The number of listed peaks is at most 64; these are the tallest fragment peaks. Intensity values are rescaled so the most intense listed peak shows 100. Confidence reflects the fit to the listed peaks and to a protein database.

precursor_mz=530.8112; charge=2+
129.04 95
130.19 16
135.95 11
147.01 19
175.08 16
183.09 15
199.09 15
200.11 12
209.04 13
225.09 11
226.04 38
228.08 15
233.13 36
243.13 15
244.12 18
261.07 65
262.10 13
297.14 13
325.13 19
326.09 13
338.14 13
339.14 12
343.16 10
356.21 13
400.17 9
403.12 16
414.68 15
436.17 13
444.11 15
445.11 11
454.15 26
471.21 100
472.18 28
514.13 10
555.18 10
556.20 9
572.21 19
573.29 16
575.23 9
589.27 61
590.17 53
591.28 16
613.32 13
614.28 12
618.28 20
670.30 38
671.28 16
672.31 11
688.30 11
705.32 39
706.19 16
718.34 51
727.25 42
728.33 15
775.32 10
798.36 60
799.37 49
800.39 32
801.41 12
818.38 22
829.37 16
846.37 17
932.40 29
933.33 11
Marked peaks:
471.21  y4
129.04  y1-H2O
261.07  y2
705.32  y6
226.04  b2-NH3
670.30  b6-NH3
932.40  y8
472.18  y4 iso1
454.15  y4-NH3
818.38  y7
618.28  y5
147.01  y1
572.21  b5-H2O
671.28  b6-NH3 iso1
706.19  y6 iso1
243.13  b2
338.14  b3-H2O
356.21  b3
688.30  y6-NH3
225.09  b2-H2O
933.33  y8 iso1
Candidates:
- KNLSFPLNK (prob. 0.99)
Elemental formula: C49H81N13O13 | Monoisotopic mass: 1059.6077 Da | Matched intensity: 43% | Bond coverage: 7 of 8 | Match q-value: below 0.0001 | Protein match: Uncharacterized protein (Tery_4957, Q10V53) | Location: 279-287 | Measured neutral mass: 1059.608 Da

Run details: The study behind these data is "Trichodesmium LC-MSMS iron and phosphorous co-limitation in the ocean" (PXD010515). The sample originates from Trichodesmium erythraeum IMS101. The proteins had been digested by trypsin. These spectra were measured on Orbitrap Fusion. MS2 resolution: low (0.5 m/z tolerance).